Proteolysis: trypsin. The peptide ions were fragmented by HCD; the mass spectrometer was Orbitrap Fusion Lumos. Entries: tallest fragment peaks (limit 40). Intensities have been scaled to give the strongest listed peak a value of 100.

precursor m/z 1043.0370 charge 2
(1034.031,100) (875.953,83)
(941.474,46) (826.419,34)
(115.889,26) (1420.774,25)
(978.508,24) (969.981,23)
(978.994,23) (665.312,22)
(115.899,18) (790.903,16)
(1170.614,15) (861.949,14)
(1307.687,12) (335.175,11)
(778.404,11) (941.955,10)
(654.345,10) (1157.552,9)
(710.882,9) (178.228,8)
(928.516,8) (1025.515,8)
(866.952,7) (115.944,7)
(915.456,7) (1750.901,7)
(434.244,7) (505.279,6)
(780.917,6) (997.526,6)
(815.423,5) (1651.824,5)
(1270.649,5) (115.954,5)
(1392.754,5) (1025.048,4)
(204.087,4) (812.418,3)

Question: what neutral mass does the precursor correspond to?
2084.059 Da; that is (m/z − 1.00728) times 2.

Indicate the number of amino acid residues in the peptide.
18 residues long.

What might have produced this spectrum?
ELRESSLLNQHIC(+57.02)AVMGK
Assignment confidence: very strong

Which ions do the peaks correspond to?
335.175 y3
434.244 y4
505.279 y5
665.312 y6
778.404 y7
915.456 y8
1157.552 y10
1270.649 y11
978.508 y17++
815.423 b7
928.516 b8
1170.614 b10
1307.687 b11
654.345 b11++
1420.774 b12
710.882 b12++
790.903 b13++
1651.824 b14
826.419 b14++
1750.901 b15
875.953 b15++
941.474 b16++
969.981 b17++
1025.515 b9-NH3
866.952 b15-H2O++
1392.754 a12
1034.031 prec-H2O++

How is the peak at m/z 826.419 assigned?
mz=826.419; ion=b14++; description=the first 14 residues (ELRESSLLNQHICA), charge 2+

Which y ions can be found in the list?
y3, y4, y5, y6, y7, y8, y10, y11 and y17.